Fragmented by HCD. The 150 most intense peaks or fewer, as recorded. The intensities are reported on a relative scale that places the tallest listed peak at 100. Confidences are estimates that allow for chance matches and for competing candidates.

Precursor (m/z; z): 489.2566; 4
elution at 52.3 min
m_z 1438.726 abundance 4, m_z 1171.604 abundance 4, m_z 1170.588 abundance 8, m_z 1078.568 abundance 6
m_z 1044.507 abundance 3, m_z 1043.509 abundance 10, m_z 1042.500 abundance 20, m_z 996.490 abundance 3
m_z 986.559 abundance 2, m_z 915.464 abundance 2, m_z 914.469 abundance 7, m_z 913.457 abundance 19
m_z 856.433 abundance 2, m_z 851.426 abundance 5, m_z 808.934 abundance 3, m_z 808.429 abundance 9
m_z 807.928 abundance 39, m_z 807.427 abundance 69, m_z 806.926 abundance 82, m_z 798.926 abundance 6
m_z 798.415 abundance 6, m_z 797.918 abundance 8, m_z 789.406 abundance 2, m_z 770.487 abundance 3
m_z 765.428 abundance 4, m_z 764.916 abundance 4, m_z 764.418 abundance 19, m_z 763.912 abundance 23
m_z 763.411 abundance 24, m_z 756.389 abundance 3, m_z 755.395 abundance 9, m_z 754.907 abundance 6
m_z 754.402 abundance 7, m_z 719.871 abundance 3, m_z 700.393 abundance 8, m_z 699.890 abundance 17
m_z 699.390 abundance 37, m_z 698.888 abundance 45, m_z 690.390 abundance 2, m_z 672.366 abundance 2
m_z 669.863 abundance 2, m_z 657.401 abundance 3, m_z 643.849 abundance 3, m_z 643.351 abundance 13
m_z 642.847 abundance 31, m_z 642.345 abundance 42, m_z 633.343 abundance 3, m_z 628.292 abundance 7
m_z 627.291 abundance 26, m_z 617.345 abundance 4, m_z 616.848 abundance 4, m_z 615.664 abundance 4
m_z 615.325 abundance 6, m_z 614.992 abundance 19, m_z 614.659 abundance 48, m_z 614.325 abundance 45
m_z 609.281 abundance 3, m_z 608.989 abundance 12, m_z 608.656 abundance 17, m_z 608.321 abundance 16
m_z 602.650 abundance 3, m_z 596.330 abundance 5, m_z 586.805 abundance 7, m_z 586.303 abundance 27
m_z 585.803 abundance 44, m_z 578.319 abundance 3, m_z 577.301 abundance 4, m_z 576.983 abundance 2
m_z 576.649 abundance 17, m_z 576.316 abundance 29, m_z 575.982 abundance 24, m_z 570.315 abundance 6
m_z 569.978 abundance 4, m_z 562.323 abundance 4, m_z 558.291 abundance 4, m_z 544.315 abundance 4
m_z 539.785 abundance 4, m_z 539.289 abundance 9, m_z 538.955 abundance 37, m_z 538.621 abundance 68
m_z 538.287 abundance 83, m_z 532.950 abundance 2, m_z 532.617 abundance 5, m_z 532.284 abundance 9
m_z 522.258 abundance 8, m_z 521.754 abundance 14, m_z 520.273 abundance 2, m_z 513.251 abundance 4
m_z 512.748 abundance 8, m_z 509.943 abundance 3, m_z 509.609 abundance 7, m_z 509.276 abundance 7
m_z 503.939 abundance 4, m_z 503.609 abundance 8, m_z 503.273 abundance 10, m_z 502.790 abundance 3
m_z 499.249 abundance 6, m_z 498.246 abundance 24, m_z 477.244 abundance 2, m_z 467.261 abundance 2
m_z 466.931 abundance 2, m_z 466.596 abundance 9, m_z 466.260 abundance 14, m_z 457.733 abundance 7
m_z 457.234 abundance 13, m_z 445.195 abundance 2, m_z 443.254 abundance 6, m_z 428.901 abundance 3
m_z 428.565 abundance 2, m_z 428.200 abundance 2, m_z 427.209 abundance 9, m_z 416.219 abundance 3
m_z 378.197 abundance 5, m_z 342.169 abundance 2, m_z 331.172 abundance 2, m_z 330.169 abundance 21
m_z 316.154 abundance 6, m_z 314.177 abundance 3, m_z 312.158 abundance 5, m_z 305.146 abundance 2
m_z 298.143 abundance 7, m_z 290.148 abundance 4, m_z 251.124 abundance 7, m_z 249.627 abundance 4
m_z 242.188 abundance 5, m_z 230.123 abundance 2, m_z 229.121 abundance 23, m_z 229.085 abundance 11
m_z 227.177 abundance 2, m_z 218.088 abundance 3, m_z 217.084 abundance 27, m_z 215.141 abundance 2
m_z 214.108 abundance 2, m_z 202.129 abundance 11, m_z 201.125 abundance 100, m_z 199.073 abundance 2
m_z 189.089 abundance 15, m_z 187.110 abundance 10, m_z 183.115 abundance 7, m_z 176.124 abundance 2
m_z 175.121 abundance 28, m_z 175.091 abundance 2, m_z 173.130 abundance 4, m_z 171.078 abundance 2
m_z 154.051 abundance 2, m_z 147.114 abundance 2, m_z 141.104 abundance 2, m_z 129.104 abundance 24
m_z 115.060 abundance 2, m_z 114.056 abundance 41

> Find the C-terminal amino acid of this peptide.
R (arginine).

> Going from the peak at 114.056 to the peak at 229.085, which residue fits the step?
The step is 115.029; aspartate (D) has residue mass 115.027 and matches it.

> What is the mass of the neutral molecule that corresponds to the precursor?
The neutral mass is 1952.997 Da, from (m/z − 1.00728) × 4.

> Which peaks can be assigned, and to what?
175.12 y_1+ +R | 290.15 y_2+ +D | 427.21 y_3+ +H | 214.11 y_3++ | 498.25 y_4+ +A | 249.63 y_4++ | 627.29 y_5+ +E | 378.20 y_6++ +K | 856.43 y_7+ +T | 913.46 y_8+ +G | 457.23 y_8++ | 1042.50 y_9+ +E | 521.75 y_9++ | 1170.59 y_10+ +K | 585.80 y_10++ | 642.35 y_11++ +L | 428.57 y_11+++ | 698.89 y_12++ +L | 466.26 y_12+++ | 763.41 y_13++ +E | 509.28 y_13+++ | 806.93 y_14++ +S | 538.29 y_14+++ | 575.98 y_15+++ +L | 614.33 y_16+++ +D | 114.06 b_1+ +[+42.0106]-A | 229.09 b_2+ +D | 342.17 b_3+ +L | 609.28 y_5-H2O+ | 305.15 y_5-H2O++ | 512.75 y_9-H2O++ | 633.34 y_11-H2O++ | 754.40 y_13-H2O++ | 797.92 y_14-H2O++ | 755.40 b_14-H2O++ | 314.18 a_3+ | 173.13 internal LS-CO | 183.12 internal LS-H2O | 189.09 internal SE-CO | 199.07 internal SE-H2O | 201.13 internal LS | 217.08 internal SE | 227.18 internal LL | 229.12 internal DL | 242.19 internal LK | 298.14 internal DLS-H2O | 312.16 internal LSE-H2O | 316.15 internal DLS | 330.17 internal LSE | 416.22 internal KEGT | 443.25 internal LSEL | 445.20 internal DLSE | 115.06 b_1+ M+1 | 176.12 y_1+ M+1 | 202.13 internal LS M+1 | 218.09 internal SE M+1 | 230.12 internal DL M+1 | 331.17 internal LSE M+1 | 457.73 y_8++ M+1 | 466.60 y_12+++ M+1 | 466.93 y_12+++ M+2 | 499.25 y_4+ M+1 | 509.61 y_13+++ M+1 | 509.94 y_13+++ M+2 | 513.25 y_9-H2O++ M+1 | 522.26 y_9++ M+1 | 538.62 y_14+++ M+1 | 538.96 y_14+++ M+2 | 539.29 y_14+++ M+3 | 576.32 y_15+++ M+1 | 576.65 y_15+++ M+2 | 576.98 y_15+++ M+3 | 586.30 y_10++ M+1 | 586.81 y_10++ M+2 | 614.66 y_16+++ M+1 | 614.99 y_16+++ M+2 | 615.33 y_16+++ M+3 | 628.29 y_5+ M+1 | 642.85 y_11++ M+1 | 643.35 y_11++ M+2 | 643.85 y_11++ M+3 | 699.39 y_12++ M+1 | 699.89 y_12++ M+2 | 700.39 y_12++ M+3 | 754.91 y_13-H2O++ M+1 | 763.91 y_13++ M+1 | 764.42 y_13++ M+2 | 764.92 y_13++ M+3 | 798.42 y_14-H2O++ M+1 | 807.43 y_14++ M+1 | 807.93 y_14++ M+2 | 808.43 y_14++ M+3 | 1043.51 y_9+ M+1 | 1044.51 y_9+ M+2

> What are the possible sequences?
[+42.0106]-ADLSELLKEGTKEAHDR
Probability: 99%

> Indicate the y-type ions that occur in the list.
y1, y2, y3, y4, y5, y6, y7, y8, y9, y10, y11, y12, y13, y14, y15 and y16.

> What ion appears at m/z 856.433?
The peak at m/z 856.433 is y_7+: the last 7 residues (TKEAHDR), charge 1+.